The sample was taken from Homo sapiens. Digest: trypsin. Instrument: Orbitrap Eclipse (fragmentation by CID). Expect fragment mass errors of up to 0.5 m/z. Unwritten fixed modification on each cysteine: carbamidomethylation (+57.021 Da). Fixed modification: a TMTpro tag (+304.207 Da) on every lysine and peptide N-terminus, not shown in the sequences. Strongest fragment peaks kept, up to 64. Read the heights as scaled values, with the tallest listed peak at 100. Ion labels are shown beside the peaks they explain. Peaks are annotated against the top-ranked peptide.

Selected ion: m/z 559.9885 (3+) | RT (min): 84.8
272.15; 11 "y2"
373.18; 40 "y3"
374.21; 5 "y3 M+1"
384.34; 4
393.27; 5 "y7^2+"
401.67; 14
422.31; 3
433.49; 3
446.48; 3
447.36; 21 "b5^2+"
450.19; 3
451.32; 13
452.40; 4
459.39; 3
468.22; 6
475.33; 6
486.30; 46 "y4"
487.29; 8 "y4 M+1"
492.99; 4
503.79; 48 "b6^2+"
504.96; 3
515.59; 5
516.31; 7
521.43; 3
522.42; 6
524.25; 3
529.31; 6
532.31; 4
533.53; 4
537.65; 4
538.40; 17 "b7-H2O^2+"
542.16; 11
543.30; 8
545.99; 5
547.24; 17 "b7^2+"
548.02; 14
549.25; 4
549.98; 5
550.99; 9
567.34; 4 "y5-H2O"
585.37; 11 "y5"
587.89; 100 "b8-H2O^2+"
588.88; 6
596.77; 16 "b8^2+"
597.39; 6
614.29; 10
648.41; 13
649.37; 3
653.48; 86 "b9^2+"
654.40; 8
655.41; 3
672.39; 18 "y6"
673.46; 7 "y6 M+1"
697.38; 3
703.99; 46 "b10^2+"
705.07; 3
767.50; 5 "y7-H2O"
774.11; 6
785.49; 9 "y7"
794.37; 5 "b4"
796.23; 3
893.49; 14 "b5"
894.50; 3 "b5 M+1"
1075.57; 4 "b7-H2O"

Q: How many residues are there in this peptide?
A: Number of residues: 12.

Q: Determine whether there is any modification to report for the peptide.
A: Modifications to report: none.

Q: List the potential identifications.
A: LTDCVLSVLTPR
P(correct): 99%